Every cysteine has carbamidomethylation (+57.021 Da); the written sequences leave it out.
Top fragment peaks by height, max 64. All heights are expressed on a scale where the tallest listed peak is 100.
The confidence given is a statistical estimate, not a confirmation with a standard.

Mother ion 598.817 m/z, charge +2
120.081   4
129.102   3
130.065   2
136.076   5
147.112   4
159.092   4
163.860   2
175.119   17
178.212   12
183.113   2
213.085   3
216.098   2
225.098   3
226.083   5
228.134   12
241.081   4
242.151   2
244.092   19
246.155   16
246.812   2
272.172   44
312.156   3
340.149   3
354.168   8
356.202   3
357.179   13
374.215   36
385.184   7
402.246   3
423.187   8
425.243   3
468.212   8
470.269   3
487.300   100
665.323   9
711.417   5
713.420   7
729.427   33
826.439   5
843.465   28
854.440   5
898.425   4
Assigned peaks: 175.119 [y(1) +R], 246.155 [y(2) +A], 374.215 [y(3) +Q], 487.300 [y(4) +I], 729.427 [y(6) +EI], 843.465 [y(7) +N], 241.081 [b(2) +[Gln->pyro-Glu]-QE], 354.168 [b(3) +L], 468.212 [b(4) +N], 356.202 [y(3)-H2O], 470.269 [y(4)-NH3], 711.417 [y(6)-H2O], 826.439 [y(7)-NH3], 213.085 [a(2)], 216.098 [int NE-CO], 226.083 [int NE-H2O], 228.134 [int LN], 242.151 [int IQ], 244.092 [int NE], 357.179 [int ELN]
Best hit: [Gln->pyro-Glu]-QELNEIIQAR, probability 99%
Modified residues: cyclisation to pyroglutamate on the N-terminus
Monoisotopic mass: 1195.6197 Da
Intensity explained: 70%
Cleavages seen: 7 of 9

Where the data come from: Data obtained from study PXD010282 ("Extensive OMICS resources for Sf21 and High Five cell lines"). Organisms in this study: Spodoptera frugiperda and Trichoplusia ni. The sample: strain: High Five; material: cells; extract: tryptic peptides, high pH reversed-phase prefractionated; method: MaxQuant Andromeda peak list, HCD FTMS. Proteins were cut into peptides with trypsin. Fragments with a clear isotope pattern were recalculated as singly charged ions.